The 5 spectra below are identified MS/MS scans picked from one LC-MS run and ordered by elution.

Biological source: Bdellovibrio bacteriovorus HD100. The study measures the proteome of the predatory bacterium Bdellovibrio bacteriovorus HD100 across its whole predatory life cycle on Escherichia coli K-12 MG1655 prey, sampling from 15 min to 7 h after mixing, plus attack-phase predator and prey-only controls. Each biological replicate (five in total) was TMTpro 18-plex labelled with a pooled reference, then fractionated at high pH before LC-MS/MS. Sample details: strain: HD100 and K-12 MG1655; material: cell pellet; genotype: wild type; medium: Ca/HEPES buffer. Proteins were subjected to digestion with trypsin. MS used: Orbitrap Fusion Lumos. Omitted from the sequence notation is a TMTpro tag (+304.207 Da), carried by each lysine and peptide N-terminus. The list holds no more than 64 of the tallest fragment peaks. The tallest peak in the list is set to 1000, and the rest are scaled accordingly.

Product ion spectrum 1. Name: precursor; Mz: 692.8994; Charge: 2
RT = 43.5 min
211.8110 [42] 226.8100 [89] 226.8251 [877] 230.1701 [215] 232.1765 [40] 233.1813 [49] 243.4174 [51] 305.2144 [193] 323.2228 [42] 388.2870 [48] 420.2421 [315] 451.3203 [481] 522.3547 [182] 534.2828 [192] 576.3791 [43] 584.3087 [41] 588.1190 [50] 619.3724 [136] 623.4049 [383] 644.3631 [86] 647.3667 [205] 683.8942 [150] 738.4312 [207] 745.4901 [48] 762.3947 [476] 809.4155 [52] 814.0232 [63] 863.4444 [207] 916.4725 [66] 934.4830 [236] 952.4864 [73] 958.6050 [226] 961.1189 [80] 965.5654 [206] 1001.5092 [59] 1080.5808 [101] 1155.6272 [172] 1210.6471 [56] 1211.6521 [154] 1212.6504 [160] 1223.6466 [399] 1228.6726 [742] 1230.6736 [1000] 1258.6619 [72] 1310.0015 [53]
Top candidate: DNLDTAK
Certainty: 99%
Alternatives: none
Peak identities:
211.8110 [42] [n/a] 226.8100 [89] [n/a] 226.8251 [877] [n/a] 230.1701 [215] [n/a] 232.1765 [40] [n/a] 233.1813 [49] [n/a] 243.4174 [51] [n/a] 305.2144 [193] [whole tag] 323.2228 [42] [n/a] 388.2870 [48] [n/a] 420.2421 [315] [b1] 451.3203 [481] [y1] 522.3547 [182] [y2] 534.2828 [192] [b2] 576.3791 [43] [n/a] 584.3087 [41] [n/a] 588.1190 [50] [n/a] 619.3724 [136] [a3] 623.4049 [383] [y3] 644.3631 [86] [n/a] 647.3667 [205] [b3] 683.8942 [150] [precursor-H2O²⁺] 738.4312 [207] [y4] 745.4901 [48] [n/a] 762.3947 [476] [b4] 809.4155 [52] [n/a] 814.0232 [63] [n/a] 863.4444 [207] [b5] 916.4725 [66] [b6-H2O] 934.4830 [236] [b6] 952.4864 [73] [n/a] 958.6050 [226] [n/a] 961.1189 [80] [n/a] 965.5654 [206] [y6] 1001.5092 [59] [n/a] 1080.5808 [101] [n/a] 1155.6272 [172] [n/a] 1210.6471 [56] [n/a] 1211.6521 [154] [n/a] 1212.6504 [160] [n/a] 1223.6466 [399] [n/a] 1228.6726 [742] [n/a] 1230.6736 [1000] [n/a] 1258.6619 [72] [n/a] 1310.0015 [53] [n/a]

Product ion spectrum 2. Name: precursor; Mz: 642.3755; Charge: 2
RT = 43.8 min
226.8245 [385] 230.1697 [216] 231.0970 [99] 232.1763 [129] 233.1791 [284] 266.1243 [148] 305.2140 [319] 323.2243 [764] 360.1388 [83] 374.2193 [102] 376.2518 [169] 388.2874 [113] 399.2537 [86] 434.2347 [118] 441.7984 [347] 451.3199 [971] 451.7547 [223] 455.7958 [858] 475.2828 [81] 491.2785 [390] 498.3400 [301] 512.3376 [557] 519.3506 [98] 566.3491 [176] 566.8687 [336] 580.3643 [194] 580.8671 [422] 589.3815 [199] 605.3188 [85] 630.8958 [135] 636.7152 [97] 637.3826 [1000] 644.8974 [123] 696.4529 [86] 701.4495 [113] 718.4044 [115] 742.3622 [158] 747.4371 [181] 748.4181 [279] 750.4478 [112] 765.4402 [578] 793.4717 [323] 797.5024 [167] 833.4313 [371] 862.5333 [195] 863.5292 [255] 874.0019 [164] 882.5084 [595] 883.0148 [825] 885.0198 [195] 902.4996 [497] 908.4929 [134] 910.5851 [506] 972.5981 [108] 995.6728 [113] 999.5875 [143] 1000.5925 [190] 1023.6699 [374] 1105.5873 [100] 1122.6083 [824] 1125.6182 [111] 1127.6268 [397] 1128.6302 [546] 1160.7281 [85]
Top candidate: ADGGLDK
Certainty: 90%
Alternatives: none
Peak identities:
226.8245 [385] [n/a] 230.1697 [216] [n/a] 231.0970 [99] [n/a] 232.1763 [129] [n/a] 233.1791 [284] [n/a] 266.1243 [148] [n/a] 305.2140 [319] [whole tag] 323.2243 [764] [n/a] 360.1388 [83] [n/a] 374.2193 [102] [n/a] 376.2518 [169] [b1] 388.2874 [113] [n/a] 399.2537 [86] [n/a] 434.2347 [118] [n/a] 441.7984 [347] [n/a] 451.3199 [971] [y1] 451.7547 [223] [n/a] 455.7958 [858] [n/a] 475.2828 [81] [n/a] 491.2785 [390] [b2] 498.3400 [301] [n/a] 512.3376 [557] [n/a] 519.3506 [98] [n/a] 566.3491 [176] [y2] 566.8687 [336] [n/a] 580.3643 [194] [n/a] 580.8671 [422] [n/a] 589.3815 [199] [n/a] 605.3188 [85] [b4] 630.8958 [135] [n/a] 636.7152 [97] [n/a] 637.3826 [1000] [n/a] 644.8974 [123] [n/a] 696.4529 [86] [n/a] 701.4495 [113] [n/a] 718.4044 [115] [b5] 742.3622 [158] [n/a] 747.4371 [181] [n/a] 748.4181 [279] [n/a] 750.4478 [112] [n/a] 765.4402 [578] [n/a] 793.4717 [323] [y5] 797.5024 [167] [n/a] 833.4313 [371] [b6] 862.5333 [195] [n/a] 863.5292 [255] [n/a] 874.0019 [164] [n/a] 882.5084 [595] [n/a] 883.0148 [825] [n/a] 885.0198 [195] [n/a] 902.4996 [497] [n/a] 908.4929 [134] [y6] 910.5851 [506] [n/a] 972.5981 [108] [n/a] 995.6728 [113] [n/a] 999.5875 [143] [n/a] 1000.5925 [190] [n/a] 1023.6699 [374] [n/a] 1105.5873 [100] [n/a] 1122.6083 [824] [n/a] 1125.6182 [111] [n/a] 1127.6268 [397] [n/a] 1128.6302 [546] [n/a] 1160.7281 [85] [n/a]

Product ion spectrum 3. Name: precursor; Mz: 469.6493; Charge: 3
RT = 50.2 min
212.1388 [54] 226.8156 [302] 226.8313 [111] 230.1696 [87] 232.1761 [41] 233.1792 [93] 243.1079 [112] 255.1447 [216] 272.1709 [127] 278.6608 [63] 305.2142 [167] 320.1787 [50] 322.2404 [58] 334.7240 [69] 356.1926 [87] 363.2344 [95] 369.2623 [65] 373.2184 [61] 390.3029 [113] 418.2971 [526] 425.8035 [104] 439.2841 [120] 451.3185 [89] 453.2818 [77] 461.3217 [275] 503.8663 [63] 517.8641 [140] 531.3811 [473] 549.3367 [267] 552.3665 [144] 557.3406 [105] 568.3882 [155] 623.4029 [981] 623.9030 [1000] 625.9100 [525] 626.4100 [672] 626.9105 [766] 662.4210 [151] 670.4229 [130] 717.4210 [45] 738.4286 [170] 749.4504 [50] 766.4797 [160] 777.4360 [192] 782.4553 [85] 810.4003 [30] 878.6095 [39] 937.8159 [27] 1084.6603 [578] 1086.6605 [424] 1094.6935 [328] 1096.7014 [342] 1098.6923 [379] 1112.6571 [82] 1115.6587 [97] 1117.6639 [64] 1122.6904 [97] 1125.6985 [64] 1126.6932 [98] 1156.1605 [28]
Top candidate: KIAITPR
Certainty: 90%
Alternatives: none
Peak identities:
212.1388 [54] [n/a] 226.8156 [302] [n/a] 226.8313 [111] [n/a] 230.1696 [87] [n/a] 232.1761 [41] [n/a] 233.1792 [93] [n/a] 243.1079 [112] [n/a] 255.1447 [216] [y2-NH3] 272.1709 [127] [y2] 278.6608 [63] [n/a] 305.2142 [167] [whole tag] 320.1787 [50] [n/a] 322.2404 [58] [n/a] 334.7240 [69] [n/a] 356.1926 [87] [y3-NH3] 363.2344 [95] [n/a] 369.2623 [65] [b1²⁺] 373.2184 [61] [y3] 390.3029 [113] [n/a] 418.2971 [526] [n/a] 425.8035 [104] [b2²⁺] 439.2841 [120] [n/a] 451.3185 [89] [n/a] 453.2818 [77] [n/a] 461.3217 [275] [b3²⁺] 503.8663 [63] [n/a] 517.8641 [140] [b4²⁺] 531.3811 [473] [n/a] 549.3367 [267] [n/a] 552.3665 [144] [n/a] 557.3406 [105] [y5] 568.3882 [155] [b5²⁺] 623.4029 [981] [n/a] 623.9030 [1000] [n/a] 625.9100 [525] [n/a] 626.4100 [672] [n/a] 626.9105 [766] [n/a] 662.4210 [151] [n/a] 670.4229 [130] [y6] 717.4210 [45] [n/a] 738.4286 [170] [n/a] 749.4504 [50] [n/a] 766.4797 [160] [n/a] 777.4360 [192] [n/a] 782.4553 [85] [n/a] 810.4003 [30] [n/a] 878.6095 [39] [n/a] 937.8159 [27] [n/a] 1084.6603 [578] [n/a] 1086.6605 [424] [n/a] 1094.6935 [328] [n/a] 1096.7014 [342] [n/a] 1098.6923 [379] [n/a] 1112.6571 [82] [n/a] 1115.6587 [97] [n/a] 1117.6639 [64] [n/a] 1122.6904 [97] [n/a] 1125.6985 [64] [n/a] 1126.6932 [98] [n/a] 1156.1605 [28] [n/a]

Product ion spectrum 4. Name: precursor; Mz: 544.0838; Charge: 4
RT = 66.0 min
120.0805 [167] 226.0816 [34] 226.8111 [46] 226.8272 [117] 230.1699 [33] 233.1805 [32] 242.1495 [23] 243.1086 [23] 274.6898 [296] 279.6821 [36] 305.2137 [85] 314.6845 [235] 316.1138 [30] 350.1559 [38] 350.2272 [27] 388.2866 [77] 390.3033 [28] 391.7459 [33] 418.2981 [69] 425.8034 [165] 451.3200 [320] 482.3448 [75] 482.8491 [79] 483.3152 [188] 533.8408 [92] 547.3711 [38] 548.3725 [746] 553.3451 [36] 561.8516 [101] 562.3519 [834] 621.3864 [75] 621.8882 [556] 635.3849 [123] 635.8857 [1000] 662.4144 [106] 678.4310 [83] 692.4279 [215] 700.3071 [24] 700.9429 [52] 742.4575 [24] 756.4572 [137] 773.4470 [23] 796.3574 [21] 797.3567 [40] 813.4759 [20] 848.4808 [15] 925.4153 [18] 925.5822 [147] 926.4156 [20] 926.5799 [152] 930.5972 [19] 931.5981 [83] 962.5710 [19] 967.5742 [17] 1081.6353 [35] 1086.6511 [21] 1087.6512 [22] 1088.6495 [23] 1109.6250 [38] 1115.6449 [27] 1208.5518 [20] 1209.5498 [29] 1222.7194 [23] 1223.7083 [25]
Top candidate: LKDTGFLQNPK
Certainty: 99%
Alternatives: none
Peak identities:
120.0805 [167] [imm(F)] 226.0816 [34] [n/a] 226.8111 [46] [n/a] 226.8272 [117] [n/a] 230.1699 [33] [n/a] 233.1805 [32] [n/a] 242.1495 [23] [internal LQ] 243.1086 [23] [internal QN] 274.6898 [296] [y2²⁺] 279.6821 [36] [n/a] 305.2137 [85] [whole tag] 314.6845 [235] [n/a] 316.1138 [30] [n/a] 350.1559 [38] [n/a] 350.2272 [27] [n/a] 388.2866 [77] [n/a] 390.3033 [28] [a1] 391.7459 [33] [n/a] 418.2981 [69] [b1] 425.8034 [165] [b2²⁺] 451.3200 [320] [y1] 482.3448 [75] [n/a] 482.8491 [79] [n/a] 483.3152 [188] [b3²⁺] 533.8408 [92] [b4²⁺] 547.3711 [38] [n/a] 548.3725 [746] [y2] 553.3451 [36] [b5-H2O²⁺] 561.8516 [101] [n/a] 562.3519 [834] [b5²⁺] 621.3864 [75] [n/a] 621.8882 [556] [n/a] 635.3849 [123] [n/a] 635.8857 [1000] [b6²⁺] 662.4144 [106] [y3] 678.4310 [83] [n/a] 692.4279 [215] [b7²⁺] 700.3071 [24] [n/a] 700.9429 [52] [n/a] 742.4575 [24] [n/a] 756.4572 [137] [b8²⁺] 773.4470 [23] [y4-NH3] 796.3574 [21] [n/a] 797.3567 [40] [n/a] 813.4759 [20] [b9²⁺] 848.4808 [15] [n/a] 925.4153 [18] [n/a] 925.5822 [147] [n/a] 926.4156 [20] [n/a] 926.5799 [152] [n/a] 930.5972 [19] [n/a] 931.5981 [83] [n/a] 962.5710 [19] [n/a] 967.5742 [17] [n/a] 1081.6353 [35] [n/a] 1086.6511 [21] [n/a] 1087.6512 [22] [n/a] 1088.6495 [23] [n/a] 1109.6250 [38] [n/a] 1115.6449 [27] [n/a] 1208.5518 [20] [n/a] 1209.5498 [29] [n/a] 1222.7194 [23] [n/a] 1223.7083 [25] [n/a]

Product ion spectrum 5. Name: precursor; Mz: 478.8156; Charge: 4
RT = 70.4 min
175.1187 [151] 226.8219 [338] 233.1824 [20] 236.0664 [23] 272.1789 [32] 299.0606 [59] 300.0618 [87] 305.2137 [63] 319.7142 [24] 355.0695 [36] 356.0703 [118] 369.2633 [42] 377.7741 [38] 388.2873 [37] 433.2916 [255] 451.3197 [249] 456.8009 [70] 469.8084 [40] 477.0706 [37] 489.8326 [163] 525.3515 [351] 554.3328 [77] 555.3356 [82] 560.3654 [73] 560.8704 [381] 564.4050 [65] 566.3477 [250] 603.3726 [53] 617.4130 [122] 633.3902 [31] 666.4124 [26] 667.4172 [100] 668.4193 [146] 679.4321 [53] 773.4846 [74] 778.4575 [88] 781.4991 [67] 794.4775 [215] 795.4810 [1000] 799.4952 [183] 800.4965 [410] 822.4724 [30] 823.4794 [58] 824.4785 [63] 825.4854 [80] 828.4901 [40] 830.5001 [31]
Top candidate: KQIAALIDK
Certainty: 99%
Alternatives: none
Peak identities:
175.1187 [151] [n/a] 226.8219 [338] [n/a] 233.1824 [20] [n/a] 236.0664 [23] [n/a] 272.1789 [32] [n/a] 299.0606 [59] [n/a] 300.0618 [87] [n/a] 305.2137 [63] [whole tag] 319.7142 [24] [n/a] 355.0695 [36] [n/a] 356.0703 [118] [n/a] 369.2633 [42] [b1²⁺] 377.7741 [38] [n/a] 388.2873 [37] [n/a] 433.2916 [255] [b2²⁺] 451.3197 [249] [y1] 456.8009 [70] [n/a] 469.8084 [40] [n/a] 477.0706 [37] [n/a] 489.8326 [163] [b3²⁺] 525.3515 [351] [b4²⁺] 554.3328 [77] [n/a] 555.3356 [82] [n/a] 560.3654 [73] [n/a] 560.8704 [381] [b5²⁺] 564.4050 [65] [n/a] 566.3477 [250] [y2] 603.3726 [53] [n/a] 617.4130 [122] [b6²⁺] 633.3902 [31] [n/a] 666.4124 [26] [n/a] 667.4172 [100] [n/a] 668.4193 [146] [n/a] 679.4321 [53] [y3] 773.4846 [74] [n/a] 778.4575 [88] [n/a] 781.4991 [67] [n/a] 794.4775 [215] [n/a] 795.4810 [1000] [n/a] 799.4952 [183] [n/a] 800.4965 [410] [n/a] 822.4724 [30] [n/a] 823.4794 [58] [n/a] 824.4785 [63] [n/a] 825.4854 [80] [n/a] 828.4901 [40] [n/a] 830.5001 [31] [n/a]